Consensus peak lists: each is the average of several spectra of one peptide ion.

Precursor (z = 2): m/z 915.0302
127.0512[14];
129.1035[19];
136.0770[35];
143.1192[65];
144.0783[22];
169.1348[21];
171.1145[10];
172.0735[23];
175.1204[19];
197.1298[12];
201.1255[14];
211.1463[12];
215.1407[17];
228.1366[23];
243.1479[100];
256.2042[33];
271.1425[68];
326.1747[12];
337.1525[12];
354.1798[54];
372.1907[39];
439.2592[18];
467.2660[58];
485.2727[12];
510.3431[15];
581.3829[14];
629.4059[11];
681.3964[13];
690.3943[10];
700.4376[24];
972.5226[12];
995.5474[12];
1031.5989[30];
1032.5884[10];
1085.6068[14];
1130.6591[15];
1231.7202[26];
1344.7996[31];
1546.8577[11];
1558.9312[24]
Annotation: 129.1035 (y1-H2O+), 136.0770 (Y immonium), 144.0783 (a1+), 172.0735 (b1+), 197.1298 (TI-H2O internal), 201.1255 (VT internal), 215.1407 (TI internal), 243.1479 (a2+), 271.1425 (b2+), 354.1798 (b3-H2O+), 372.1907 (b3+), 467.2660 (b4-H2O+), 485.2727 (b4+), 510.3431 (y4+), 581.3829 (y5+), 681.3964 (b6-H2O+), 1031.5989 (y9+), 1032.5884 (y9+ 13C), 1130.6591 (y10+), 1231.7202 (y11+), 1344.7996 (y12+), 1558.9312 (y14+)
Peptide candidates:
- [Carbamidomethyl]-NVTIITVSSYIAHLLK: 99%
Formula: C84H141N21O24; Protein match: Uncharacterized HTH-type transcriptional regulator YciT (yciT, P76034); Position in protein: 111-126; Species: Escherichia coli; Residues whose order the peaks leave open: S8-I11, H13-K16

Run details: Sample source (organism): Escherichia coli. Dissociation method: HCD.